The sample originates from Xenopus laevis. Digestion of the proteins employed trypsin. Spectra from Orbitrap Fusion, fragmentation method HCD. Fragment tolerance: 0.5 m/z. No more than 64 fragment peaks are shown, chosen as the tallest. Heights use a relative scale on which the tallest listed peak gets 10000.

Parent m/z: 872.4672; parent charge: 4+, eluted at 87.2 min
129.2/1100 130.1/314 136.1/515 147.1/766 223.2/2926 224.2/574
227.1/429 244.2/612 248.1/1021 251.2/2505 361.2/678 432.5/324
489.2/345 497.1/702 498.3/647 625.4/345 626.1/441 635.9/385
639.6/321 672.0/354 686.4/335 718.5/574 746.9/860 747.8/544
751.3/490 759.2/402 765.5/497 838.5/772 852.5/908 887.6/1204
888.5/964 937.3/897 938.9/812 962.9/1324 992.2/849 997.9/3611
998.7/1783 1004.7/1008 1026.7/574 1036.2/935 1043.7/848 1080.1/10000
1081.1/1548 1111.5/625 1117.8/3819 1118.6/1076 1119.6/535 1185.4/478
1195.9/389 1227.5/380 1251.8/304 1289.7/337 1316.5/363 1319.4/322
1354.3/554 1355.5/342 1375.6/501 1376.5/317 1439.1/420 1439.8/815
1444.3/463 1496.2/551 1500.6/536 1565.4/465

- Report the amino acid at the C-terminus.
  Lysine, written K.

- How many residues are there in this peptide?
  Number of residues: 31.

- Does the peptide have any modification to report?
  No modifications to list.

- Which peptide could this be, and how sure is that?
  HIMDQRPLEEGEGPIAVIMTPTRELALQITK - 0.99

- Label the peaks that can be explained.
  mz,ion
147.1,y1
248.1,y2
361.2,y3
489.2,y4
1026.7,y19²⁺
1036.2,y28³⁺
251.2,b2
497.1,b4
718.5,b12²⁺
887.6,b16²⁺
937.3,b17²⁺
938.9,b25³⁺
962.9,b26³⁺
129.2,y1-H2O
1251.8,y11-H2O
223.2,a2
746.9,b13²⁺ or y21³⁺
997.9,y18²⁺ or y27³⁺

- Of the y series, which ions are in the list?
  y1, y2, y3, y4, y19 and y28.

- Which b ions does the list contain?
  b2, b4, b12, b16, b17, b25 and b26.

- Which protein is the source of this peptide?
  Probable ATP-dependent RNA helicase DDX46 (ddx46.L, A0A8J0UNW0), residues 432 to 462 (shared; other genes: 1).

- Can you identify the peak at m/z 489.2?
  What appears at m/z 489.2 is y4, namely the last 4 residues (QITK), charge 1+.